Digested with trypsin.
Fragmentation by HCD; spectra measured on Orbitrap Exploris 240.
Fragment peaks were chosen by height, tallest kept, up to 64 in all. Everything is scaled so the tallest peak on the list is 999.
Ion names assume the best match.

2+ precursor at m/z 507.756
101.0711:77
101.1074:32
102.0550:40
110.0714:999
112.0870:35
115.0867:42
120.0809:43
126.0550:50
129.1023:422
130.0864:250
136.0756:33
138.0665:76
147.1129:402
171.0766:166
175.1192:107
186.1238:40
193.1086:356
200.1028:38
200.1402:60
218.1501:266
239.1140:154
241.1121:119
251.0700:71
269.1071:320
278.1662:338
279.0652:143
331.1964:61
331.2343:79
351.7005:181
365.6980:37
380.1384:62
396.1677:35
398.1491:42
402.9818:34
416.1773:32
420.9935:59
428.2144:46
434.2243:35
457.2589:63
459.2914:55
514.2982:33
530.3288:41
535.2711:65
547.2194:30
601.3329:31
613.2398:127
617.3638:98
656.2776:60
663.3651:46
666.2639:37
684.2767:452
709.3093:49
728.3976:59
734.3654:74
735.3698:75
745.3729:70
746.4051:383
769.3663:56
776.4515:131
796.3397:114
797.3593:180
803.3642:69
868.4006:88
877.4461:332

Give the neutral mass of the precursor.
1013.497 Da, obtained as 2 × (m/z − 1.00728).

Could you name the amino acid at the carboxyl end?
Lysine, i.e. K.

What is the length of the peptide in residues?
10 residues.

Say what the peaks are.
{"101.1074": "imm K", "102.0550": "imm E", "110.0714": "imm H", "129.1023": "y1-H2O", "130.0864": "y1-NH3", "147.1129": "y1", "200.1028": "internal AGA", "200.1402": "y2-H2O", "218.1501": "y2", "241.1121": "a2", "269.1071": "b2", "331.2343": "y3", "380.1384": "b3-H2O", "398.1491": "b3", "459.2914": "y5", "530.3288": "y6", "613.2398": "b6", "617.3638": "y7", "656.2776": "a7", "666.2639": "b7-H2O", "684.2767": "b7", "728.3976": "y8-H2O", "746.4051": "y8", "769.3663": "a8", "797.3593": "b8", "868.4006": "b9", "877.4461": "y9"}

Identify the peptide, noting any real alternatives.
HMESAGALAK
Match probability: 99%

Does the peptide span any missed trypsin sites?
The peptide contains none.

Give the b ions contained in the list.
b2, b3, b6, b7, b8 and b9.